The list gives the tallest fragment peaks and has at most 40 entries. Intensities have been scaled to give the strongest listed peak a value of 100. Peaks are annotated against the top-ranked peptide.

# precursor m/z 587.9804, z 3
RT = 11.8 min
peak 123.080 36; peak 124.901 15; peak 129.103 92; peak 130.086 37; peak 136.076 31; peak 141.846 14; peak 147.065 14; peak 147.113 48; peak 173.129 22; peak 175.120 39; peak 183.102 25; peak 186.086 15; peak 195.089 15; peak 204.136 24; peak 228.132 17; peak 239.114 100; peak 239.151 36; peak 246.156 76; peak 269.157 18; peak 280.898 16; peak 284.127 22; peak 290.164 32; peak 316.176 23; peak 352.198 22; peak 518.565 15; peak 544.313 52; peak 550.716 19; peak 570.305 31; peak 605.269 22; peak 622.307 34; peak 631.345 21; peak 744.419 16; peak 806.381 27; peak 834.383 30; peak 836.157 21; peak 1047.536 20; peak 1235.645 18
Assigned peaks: {"147.113": "y1 +K", "544.313": "y6", "631.345": "y7 +S", "316.176": "y7++", "744.419": "y8 +L", "622.307": "b6", "129.103": "y1-H2O", "130.086": "y1-NH3", "239.114": "b5-NH3++", "284.127": "int. PEG"}
Candidate sequences:
* KGHGNQPEGILSPGGSVK (strong)
PTMs: none
Elemental formula: C75H124N24O25
Calculated monoisotopic mass: 1760.9169 Da
Intensity explained: 40%
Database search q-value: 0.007
Organism: Nitrospira moscoviensis
Neutral mass: 1760.919 Da
Order not fixed by the main ion series: K1-Q6, P7-I10, P13-V17

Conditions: The sample was prepared from Nitrospira moscoviensis. Sample conditions: strain: M-1; genome: NZ_CP011801.1; material: cells; medium: NOB mineral salts medium with nitrite; setting: membrane bioreactor, steady state; extract: membrane protein fraction (DDM solubilised). Enzyme used for proteolysis: trypsin. Data acquired on Q Exactive.